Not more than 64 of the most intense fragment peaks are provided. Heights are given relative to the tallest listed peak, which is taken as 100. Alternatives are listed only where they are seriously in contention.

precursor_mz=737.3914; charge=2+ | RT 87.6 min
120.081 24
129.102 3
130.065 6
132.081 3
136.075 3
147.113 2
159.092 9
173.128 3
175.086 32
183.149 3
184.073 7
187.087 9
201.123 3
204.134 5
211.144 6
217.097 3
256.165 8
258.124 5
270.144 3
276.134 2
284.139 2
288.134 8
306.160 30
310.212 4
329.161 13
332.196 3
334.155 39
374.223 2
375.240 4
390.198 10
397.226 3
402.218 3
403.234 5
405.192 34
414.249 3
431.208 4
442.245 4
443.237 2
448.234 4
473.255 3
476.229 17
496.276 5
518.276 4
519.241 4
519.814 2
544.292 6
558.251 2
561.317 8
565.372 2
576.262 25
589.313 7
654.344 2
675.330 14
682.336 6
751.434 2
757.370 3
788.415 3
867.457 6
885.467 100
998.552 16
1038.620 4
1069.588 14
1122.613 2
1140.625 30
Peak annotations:
147.113: y1
204.134: y2
390.198: y4
519.241: y5
576.262: y6
675.330: y7
788.415: y8
885.467: y9
443.237: y9(2+)
998.552: y10
1069.588: y11
1140.625: y12
334.155: b2
405.192: b3
476.229: b4
589.313: b5
129.102: y1-H2O
558.251: y6-H2O
329.161: y7-H2O(2+)
867.457: y9-H2O
1122.613: y12-H2O
306.160: a2
448.234: a4
561.317: a5
183.149: int LP-CO
211.144: int LP
256.165: int AAL
258.124: int WA
310.212: int PLV
442.245: int WAAL
496.276: int PLVGE
120.081: Imm-F
159.092: Imm-W
Assignment: FWAALPLVGEGEGK
Confidence: confident
Not ruled out: none found
Mods: none; Chemical formula: C70H104N16O19; Backbone bonds with an ion: 11 of 13; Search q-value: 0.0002

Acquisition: In terms of species, the sample is from Phaffia rhodozyma. Experimental condition: strain: CBS 6938; genotype: wild type; material: cells; time: 12 h culture; extract: K-ε-GG ubiquitin remnant peptide enrichment. The protease used was trypsin. Run on Q Exactive HF-X, fragmented with HCD.